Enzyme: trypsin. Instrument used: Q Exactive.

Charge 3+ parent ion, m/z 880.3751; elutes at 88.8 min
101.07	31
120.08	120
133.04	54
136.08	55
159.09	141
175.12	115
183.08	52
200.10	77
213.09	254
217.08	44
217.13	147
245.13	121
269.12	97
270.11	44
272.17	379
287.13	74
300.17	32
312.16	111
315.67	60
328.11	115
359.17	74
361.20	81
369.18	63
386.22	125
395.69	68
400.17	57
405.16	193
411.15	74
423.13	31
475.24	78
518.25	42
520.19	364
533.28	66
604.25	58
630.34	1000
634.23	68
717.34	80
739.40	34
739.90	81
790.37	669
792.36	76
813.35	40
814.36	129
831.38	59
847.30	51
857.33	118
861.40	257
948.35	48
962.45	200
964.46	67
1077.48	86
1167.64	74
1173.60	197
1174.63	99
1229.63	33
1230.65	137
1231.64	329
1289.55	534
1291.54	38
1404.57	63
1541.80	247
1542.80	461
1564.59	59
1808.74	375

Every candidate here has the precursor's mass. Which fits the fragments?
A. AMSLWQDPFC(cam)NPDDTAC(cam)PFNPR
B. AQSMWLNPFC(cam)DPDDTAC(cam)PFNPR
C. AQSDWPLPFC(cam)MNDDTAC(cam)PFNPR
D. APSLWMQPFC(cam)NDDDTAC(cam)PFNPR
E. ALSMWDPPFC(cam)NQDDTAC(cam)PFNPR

Option: B; peptide: AQSMWLNPFC(cam)DPDDTAC(cam)PFNPR. The b and y ions that match come to 13 for A, 18 for B, 13 for C, 11 for D and 11 for E.

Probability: 99%
Peak annotations: y(1) (175.12); y(2) (272.17); y(3) (386.22); y(4) (533.28); y(5) (630.34); y(5)++ (315.67); y(6) (790.37); y(6)++ (395.69); y(7) (861.40); y(8) (962.45); y(9) (1077.48); y(11) (1289.55); y(15) (1808.74); b(2) (200.10); b(3) (287.13); b(5) (604.25); b(6) (717.34); b(7) (831.38); b(2)-NH3 (183.08); b(3)-H2O (269.12); b(3)-NH3 (270.11); b(4)-H2O (400.17); b(7)-NH3 (814.36); internal-DP (213.09); internal-DT (217.08); internal-PF-CO (217.13); internal-PF (245.13); internal-WL (300.17); internal-DPD (328.11); internal-NPF (359.17); internal-SMW (405.16); internal-FC(cam)D (423.13); internal-SMWL (518.25); internal-PFC(cam)D (520.19); Q immonium (101.07); F immonium (120.08); C(cam) immonium (133.04); W immonium (159.09)